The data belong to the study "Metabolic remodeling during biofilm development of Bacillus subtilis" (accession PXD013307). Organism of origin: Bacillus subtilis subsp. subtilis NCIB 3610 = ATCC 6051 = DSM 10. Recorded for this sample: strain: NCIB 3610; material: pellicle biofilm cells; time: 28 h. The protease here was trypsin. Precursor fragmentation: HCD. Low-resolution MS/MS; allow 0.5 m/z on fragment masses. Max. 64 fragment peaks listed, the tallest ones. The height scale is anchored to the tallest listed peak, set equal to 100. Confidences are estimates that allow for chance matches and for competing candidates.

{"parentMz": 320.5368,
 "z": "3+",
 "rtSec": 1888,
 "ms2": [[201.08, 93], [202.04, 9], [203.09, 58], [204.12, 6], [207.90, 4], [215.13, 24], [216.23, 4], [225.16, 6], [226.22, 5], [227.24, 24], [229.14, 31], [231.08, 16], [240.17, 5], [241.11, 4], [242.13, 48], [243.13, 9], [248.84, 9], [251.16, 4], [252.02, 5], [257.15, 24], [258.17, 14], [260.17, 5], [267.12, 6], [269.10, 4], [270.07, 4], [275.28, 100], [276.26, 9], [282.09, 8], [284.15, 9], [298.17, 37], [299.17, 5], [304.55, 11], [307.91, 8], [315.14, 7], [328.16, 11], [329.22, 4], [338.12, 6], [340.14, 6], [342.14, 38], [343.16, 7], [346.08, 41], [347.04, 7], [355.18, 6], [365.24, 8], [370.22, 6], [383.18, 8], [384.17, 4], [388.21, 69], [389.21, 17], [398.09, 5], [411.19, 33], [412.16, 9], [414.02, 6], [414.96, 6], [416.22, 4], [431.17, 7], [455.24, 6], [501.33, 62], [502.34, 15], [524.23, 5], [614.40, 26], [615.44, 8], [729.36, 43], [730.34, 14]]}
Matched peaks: 275.28 is y(2)+; 388.21 is y(3)+; 501.33 is y(4)+; 203.09 is a(2)+; 729.36 is y(6)+; 346.08 is b(3)+; 614.40 is y(5)+; 257.15 is y(2)-H2O+; 389.21 is y(3)+ iso1; 231.08 is b(2)+; 502.34 is y(4)+ iso1; 730.34 is y(6)+ iso1; 328.16 is b(3)-H2O+; 307.91 is y(5)++; 365.24 is y(6)++; 615.44 is y(5)+ iso1; 370.22 is y(3)-H2O+; 251.16 is y(4)++
Ranking:
- MVDIIIKK | very strong, 99%
Modifications: none; Molecular formula: C44H82N10O11S; Mass error: +0.0 ppm; Taxon: Bacillus subtilis; Order not shown by the fragments: M1-V2